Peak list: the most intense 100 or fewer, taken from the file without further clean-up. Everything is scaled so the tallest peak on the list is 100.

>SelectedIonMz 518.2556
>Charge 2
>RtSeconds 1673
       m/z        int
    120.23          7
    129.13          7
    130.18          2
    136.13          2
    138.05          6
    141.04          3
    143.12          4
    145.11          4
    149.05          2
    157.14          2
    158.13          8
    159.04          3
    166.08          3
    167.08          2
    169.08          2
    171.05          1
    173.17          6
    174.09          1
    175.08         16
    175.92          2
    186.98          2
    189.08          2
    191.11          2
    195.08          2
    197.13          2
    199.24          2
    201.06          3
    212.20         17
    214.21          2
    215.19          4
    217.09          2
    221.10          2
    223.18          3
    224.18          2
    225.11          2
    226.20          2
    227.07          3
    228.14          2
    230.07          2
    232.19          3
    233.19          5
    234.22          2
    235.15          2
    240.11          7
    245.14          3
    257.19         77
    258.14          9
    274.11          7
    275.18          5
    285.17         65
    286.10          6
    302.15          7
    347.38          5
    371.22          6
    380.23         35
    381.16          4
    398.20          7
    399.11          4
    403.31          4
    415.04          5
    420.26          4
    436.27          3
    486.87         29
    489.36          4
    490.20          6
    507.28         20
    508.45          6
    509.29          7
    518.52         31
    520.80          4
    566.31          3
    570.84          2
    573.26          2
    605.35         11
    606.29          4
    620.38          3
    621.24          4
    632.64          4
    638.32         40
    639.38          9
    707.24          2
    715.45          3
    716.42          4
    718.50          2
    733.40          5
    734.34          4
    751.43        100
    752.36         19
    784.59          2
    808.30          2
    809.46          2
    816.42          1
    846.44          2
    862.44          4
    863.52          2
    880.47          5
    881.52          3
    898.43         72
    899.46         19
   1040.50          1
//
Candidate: HFLMSTSGR
Assignment confidence: 99%
Modifications: none
Molecular formula: C44H70N14O13S
Calculated monoisotopic mass: 1034.4967 Da
Bonds covered: 7 of 8
Taxon: Mycolicibacterium smegmatis
Residues the ladder does not order: T6-S7
Fragment assignments: y7 = 751.43 | a2 = 257.19 | y8 = 898.43 | b2 = 285.17 | y6 = 638.32 | b3-H2O = 380.23 | y5 = 507.28 | y8 isotope = 899.46 | y7 isotope = 752.36 | y1 = 175.08 | y6 isotope = 639.38 | y1-NH3 = 158.13 | imm(F) = 120.23 | b3 = 398.20 | y3-NH3 = 302.15 | y5 isotope = 508.45 | y7-H2O = 733.40 | y8-H2O = 880.47 | y5-H2O = 489.36 | b3-H2O isotope = 381.16 | y6-NH3 = 621.24 | y2-NH3 = 215.19 | y4 = 420.26 | y2 = 232.19 | y6-H2O = 620.38 | y2-H2O = 214.21

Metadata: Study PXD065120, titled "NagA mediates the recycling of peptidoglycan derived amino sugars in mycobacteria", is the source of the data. The specimen is from Mycolicibacterium smegmatis. Conditions of this sample: material: whole cells; medium: Middlebrook 7H9; time: mid-exponential phase (OD600 0.8); genotype: wild type. The protease used was trypsin. Acquisition instrument: Orbitrap Fusion. Fragment tolerance: 0.5 m/z.